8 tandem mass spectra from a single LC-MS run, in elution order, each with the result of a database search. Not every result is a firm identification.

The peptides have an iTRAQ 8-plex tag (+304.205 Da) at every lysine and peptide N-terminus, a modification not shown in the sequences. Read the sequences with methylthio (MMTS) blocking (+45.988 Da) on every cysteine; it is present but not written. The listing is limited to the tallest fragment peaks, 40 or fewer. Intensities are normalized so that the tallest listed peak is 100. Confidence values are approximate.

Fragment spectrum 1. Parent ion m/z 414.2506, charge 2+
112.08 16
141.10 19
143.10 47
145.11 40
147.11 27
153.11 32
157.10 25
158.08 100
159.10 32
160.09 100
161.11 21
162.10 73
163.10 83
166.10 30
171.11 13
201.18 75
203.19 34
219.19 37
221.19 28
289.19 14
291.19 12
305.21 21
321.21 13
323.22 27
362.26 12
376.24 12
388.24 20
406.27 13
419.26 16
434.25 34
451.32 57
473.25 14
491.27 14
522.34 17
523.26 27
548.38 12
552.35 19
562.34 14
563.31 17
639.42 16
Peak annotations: none
Candidate: none found
Measured neutral mass: 826.487 Da

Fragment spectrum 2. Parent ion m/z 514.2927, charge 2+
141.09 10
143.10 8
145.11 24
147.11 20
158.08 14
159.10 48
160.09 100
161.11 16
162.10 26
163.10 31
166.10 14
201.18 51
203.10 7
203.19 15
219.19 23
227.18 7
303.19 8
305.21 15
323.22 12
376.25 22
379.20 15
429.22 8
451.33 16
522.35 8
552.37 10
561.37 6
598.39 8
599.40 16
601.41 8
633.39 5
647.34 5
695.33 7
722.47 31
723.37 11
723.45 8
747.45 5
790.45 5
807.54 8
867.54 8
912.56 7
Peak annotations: none
Candidate: not identified
Measured neutral mass: 1026.571 Da

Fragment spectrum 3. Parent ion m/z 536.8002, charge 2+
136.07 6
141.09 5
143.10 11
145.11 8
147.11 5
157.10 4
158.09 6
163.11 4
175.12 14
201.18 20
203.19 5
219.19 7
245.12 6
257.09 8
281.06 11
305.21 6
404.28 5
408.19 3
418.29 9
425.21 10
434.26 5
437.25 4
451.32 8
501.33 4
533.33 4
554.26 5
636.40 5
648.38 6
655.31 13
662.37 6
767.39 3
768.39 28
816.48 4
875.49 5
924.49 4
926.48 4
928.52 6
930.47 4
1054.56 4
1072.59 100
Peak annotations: none
Candidate: no peptide assigned
Measured neutral mass: 1071.586 Da

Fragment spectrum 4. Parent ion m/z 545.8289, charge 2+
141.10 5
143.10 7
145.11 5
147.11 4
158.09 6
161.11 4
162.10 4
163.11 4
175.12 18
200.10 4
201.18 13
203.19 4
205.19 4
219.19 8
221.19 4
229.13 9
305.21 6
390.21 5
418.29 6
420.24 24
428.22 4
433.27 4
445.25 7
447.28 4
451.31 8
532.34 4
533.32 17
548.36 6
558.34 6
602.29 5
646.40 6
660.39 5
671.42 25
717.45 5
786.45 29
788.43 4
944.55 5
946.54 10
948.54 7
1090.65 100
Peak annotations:
175.12 y1 +R
445.25 y4 +AQA
558.34 y5 +I
671.42 y6 +L
420.24 b1 +D
533.32 b2 +L
646.40 b3 +I
717.45 b4 +A
158.09 y1-NH3
229.13 y2-NH3
1090.65 parent
305.21 cleaved tag
Candidate: DLIAQAR
Confidence in the match: 0.70
Runners-up: DLLAQAR [0.05]; something else [0.25]
Measured neutral mass: 1089.643 Da

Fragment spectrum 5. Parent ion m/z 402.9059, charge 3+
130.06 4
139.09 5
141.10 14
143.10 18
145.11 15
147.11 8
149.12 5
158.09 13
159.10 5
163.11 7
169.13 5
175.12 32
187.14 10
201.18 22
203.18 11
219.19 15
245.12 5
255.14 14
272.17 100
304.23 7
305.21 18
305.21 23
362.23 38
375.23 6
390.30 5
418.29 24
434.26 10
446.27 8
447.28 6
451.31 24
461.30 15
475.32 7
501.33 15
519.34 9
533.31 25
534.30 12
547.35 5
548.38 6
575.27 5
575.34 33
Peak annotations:
175.12 y1 +R
375.23 y3 +LS
446.27 y4 +A
533.31 y5 +S
362.23 b1 +G
461.30 b2 +V
575.34 b3 +N
245.12 y2-NH3
547.35 a3
305.21 cleaved tag
Candidate: GVNVSALSR
Confidence in the match: 0.85
Runners-up: something else [0.15]
Matched intensity: 31%; From protein: V-type proton ATPase catalytic subunit A (ATP6V1A, P38606); Location: 121-129; Taxon: Homo sapiens; Measured neutral mass: 1205.696 Da; Residues whose order the peaks leave open: L7-S8

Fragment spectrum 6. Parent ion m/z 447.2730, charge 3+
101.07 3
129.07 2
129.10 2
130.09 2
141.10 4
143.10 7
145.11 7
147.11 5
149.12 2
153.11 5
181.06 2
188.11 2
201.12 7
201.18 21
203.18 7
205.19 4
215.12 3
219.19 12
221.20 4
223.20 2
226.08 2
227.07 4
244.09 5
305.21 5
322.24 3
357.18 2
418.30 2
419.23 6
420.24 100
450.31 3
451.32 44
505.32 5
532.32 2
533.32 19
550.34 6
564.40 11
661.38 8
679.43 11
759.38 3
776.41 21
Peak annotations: none
Candidate: not identified
Measured neutral mass: 1338.797 Da

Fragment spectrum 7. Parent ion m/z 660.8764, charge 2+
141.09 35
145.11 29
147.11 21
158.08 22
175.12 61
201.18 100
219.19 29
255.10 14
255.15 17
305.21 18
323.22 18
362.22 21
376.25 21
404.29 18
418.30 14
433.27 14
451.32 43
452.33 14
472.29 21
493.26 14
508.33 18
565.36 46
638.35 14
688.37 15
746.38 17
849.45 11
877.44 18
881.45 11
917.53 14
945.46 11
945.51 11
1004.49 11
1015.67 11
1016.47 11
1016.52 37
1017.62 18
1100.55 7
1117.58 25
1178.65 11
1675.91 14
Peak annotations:
175.12 y1 +R
472.29 y4 +LSP
688.37 y6 +SE
945.51 y9 +SAV
376.25 b1 +A
849.45 b6
255.15 y2-NH3
305.21 cleaved tag
Candidate: ASAVSELSPR
Confidence in the match: 0.60
Runners-up: something else [0.40]
Measured neutral mass: 1319.738 Da

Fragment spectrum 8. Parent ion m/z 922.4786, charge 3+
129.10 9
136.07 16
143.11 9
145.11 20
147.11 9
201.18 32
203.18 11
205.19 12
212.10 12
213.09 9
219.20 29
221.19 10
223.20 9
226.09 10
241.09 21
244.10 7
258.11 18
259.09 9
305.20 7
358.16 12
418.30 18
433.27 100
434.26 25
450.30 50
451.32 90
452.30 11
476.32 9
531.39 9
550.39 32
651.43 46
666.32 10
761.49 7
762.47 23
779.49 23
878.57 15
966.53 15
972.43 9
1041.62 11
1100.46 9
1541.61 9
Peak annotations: none
Candidate: not identified
Measured neutral mass: 2764.414 Da

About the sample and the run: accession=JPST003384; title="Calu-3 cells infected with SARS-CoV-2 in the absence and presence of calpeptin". The sample is from Homo sapiens. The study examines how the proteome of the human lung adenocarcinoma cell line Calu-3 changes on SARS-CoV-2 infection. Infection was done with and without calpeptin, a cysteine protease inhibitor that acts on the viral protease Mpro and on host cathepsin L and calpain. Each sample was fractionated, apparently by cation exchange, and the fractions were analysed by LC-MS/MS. The sample: strain: Calu-3; material: cells. The proteins were cleaved with trypsin. Source instrument: TripleTOF 5600.